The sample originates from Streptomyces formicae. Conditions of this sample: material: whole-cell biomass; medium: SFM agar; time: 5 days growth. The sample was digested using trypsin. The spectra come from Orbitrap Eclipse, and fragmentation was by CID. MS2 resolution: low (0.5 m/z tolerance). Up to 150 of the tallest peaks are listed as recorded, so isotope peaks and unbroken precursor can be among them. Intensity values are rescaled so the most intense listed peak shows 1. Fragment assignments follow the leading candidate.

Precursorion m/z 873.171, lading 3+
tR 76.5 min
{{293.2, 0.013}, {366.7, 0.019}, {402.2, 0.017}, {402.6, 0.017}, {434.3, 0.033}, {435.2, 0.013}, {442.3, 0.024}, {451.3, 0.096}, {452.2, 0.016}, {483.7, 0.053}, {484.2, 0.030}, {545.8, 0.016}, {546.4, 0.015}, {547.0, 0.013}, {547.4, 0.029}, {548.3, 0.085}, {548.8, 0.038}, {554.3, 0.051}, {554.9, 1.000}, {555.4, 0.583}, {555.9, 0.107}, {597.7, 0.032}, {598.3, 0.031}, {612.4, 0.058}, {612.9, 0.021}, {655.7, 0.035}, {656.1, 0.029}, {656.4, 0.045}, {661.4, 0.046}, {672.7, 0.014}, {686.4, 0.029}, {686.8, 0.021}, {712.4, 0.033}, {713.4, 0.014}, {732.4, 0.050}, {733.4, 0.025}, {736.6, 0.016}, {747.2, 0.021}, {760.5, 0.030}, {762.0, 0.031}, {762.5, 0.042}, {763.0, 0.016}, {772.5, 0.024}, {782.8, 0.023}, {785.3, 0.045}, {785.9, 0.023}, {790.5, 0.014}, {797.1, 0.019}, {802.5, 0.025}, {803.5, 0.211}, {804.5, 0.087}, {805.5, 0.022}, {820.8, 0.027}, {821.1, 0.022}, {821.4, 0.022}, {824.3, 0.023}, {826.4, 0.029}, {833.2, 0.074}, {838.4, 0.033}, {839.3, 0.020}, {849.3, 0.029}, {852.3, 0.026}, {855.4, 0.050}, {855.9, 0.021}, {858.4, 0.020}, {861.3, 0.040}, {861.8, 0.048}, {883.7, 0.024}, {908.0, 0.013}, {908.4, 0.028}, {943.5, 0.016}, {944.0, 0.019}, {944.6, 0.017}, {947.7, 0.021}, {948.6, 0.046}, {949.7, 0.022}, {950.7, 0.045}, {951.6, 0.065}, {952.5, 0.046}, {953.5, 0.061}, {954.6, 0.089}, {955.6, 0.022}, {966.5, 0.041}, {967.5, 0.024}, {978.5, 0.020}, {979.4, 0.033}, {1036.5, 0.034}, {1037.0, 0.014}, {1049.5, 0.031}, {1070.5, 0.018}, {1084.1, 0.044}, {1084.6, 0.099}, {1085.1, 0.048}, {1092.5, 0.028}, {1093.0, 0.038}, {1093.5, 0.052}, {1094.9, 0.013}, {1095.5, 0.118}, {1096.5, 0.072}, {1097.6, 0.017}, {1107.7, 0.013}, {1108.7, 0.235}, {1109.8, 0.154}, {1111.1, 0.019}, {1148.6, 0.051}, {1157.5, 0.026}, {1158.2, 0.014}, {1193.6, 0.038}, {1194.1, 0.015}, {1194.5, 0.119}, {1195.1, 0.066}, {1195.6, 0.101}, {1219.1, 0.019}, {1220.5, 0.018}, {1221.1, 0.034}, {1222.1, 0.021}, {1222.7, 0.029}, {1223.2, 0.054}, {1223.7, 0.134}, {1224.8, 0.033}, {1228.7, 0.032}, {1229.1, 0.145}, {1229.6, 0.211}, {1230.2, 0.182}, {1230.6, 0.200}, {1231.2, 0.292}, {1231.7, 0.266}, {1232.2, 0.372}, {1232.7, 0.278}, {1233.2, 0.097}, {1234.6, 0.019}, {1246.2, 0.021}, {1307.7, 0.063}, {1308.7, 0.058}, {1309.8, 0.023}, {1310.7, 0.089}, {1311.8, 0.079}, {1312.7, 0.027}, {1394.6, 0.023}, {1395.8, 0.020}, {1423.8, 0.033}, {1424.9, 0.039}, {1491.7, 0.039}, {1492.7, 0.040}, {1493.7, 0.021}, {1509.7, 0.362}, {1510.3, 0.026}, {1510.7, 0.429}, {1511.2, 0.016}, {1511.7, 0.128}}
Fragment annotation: {"554.9": "y4++", "1509.7": "b11", "1108.7": "y4", "803.5": "b5", "1109.8": "y4 iso1", "1223.7": "y5", "1194.5": "b8", "1095.5": "b7", "1084.6": "b14++", "451.3": "y1", "1310.7": "y6", "804.5": "b5 iso1", "548.3": "b7++", "1311.8": "y6 iso1", "1096.5": "b7 iso1", "1307.7": "b9", "1308.7": "b9 iso1", "732.4": "b4", "661.4": "b3", "966.5": "b6", "1423.8": "y7", "712.4": "y7++", "1224.8": "y5 iso1", "762.0": "y8++", "733.4": "b4 iso1", "883.7": "y2", "967.5": "b6 iso1", "1394.6": "b10", "1395.8": "b10 iso1", "452.2": "y1 iso1"}
Peptide candidates:
  [+304.2071]-EINAAYEVLSDPQK[+304.2071]K[+304.2071] | very high
Molecular formula: C99[13C]21H196N22[15N]6O35; Backbone bonds with an ion: 11 of 14; From protein: Chaperone protein DnaJ (dnaJ, A0ABY3WR11); Residues: 47-61; Taxon: Streptomyces formicae; Stretches of unproven order: E1-N3, P12-Q13